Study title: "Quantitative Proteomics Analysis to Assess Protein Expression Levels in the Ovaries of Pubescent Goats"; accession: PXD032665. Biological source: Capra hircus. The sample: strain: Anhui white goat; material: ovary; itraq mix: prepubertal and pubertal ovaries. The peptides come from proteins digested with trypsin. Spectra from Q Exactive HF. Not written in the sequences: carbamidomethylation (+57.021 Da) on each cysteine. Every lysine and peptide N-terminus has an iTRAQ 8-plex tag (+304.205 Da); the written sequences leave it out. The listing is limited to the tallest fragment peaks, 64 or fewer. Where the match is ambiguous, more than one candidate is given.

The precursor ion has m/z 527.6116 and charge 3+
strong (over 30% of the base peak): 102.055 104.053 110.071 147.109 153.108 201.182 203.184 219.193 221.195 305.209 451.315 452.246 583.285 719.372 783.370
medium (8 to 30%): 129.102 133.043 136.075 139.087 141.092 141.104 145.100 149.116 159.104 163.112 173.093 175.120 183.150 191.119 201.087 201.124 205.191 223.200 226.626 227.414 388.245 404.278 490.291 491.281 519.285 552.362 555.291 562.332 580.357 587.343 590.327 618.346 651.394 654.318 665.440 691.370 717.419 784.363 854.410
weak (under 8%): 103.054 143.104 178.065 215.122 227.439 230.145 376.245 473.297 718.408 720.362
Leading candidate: M(+15.99)MAEFAEK, 98%
PTMs: oxidation on M1 | Elemental formula: C55[13C]14H113N15[15N]2O20S2 | Calculated monoisotopic mass: 1579.8200 Da | Precursor error: -4.4 ppm | Species: Capra hircus
Identified fragments: {"452.25": "b1", "451.32": "y1", "104.05": "imm M", "783.37": "b4", "102.06": "imm E", "583.29": "b2", "305.21": "intact tag", "654.32": "b3", "580.36": "y2", "590.33": "b3-CH4SO", "555.29": "a2", "651.39": "y3", "519.29": "b2-CH4SO"}